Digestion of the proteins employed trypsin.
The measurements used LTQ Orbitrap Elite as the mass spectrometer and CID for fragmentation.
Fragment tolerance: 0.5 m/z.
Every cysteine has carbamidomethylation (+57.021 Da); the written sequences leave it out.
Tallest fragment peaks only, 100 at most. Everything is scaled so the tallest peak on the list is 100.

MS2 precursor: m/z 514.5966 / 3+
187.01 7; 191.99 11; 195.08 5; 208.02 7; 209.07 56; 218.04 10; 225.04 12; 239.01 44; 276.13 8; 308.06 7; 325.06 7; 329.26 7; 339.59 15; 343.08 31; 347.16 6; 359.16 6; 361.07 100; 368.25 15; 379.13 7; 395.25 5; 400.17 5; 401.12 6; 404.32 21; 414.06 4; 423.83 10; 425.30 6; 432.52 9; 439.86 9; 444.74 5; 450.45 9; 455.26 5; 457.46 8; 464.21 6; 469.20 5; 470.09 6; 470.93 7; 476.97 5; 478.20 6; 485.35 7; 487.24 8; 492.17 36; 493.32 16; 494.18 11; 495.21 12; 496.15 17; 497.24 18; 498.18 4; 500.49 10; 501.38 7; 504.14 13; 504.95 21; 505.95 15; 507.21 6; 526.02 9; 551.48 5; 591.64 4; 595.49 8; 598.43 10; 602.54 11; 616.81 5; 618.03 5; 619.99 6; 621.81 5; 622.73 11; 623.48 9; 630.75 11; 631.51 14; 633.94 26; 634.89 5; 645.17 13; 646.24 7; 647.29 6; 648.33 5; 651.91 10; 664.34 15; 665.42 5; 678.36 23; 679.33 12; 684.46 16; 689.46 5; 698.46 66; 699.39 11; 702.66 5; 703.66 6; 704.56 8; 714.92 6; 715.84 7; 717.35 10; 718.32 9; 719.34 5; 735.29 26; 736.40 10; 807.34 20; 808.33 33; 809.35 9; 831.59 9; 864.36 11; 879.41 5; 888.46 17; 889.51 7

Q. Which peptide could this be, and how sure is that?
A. HGLALWEAK(+42.01)M(+15.99)AEK
Est. probability: 99%

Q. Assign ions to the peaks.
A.
b4-H2O 361.07
b12 2+ 698.46
b5 492.17
b11 2+ 633.94
y6 735.29
b6 678.36
b7 2+ 404.32
b7 807.34
b5 isotope 493.32
y5 664.34
y6 2+ 368.25
b6 2+ 339.59
b6 isotope 679.33
y7 864.36
b10 2+ 598.43
y6 isotope 736.40
y7 2+ 432.52
y8 2+ 526.02
b8 2+ 439.86
y2 276.13
b4 379.13
b3 308.06
y3 347.16
y5 isotope 665.42
b2 195.08

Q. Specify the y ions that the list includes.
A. y2, y3, y5, y6, y7 and y8.

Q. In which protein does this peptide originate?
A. Methylcytosine dioxygenase TET2 (TET2, Q6N021), residues 1912 to 1924.

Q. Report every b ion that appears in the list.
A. b2, b3, b4, b5, b6, b7, b8, b10, b11 and b12.

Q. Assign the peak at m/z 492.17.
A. The ion b5 accounts for m/z 492.17: the first 5 residues (HGLAL), charge 1+.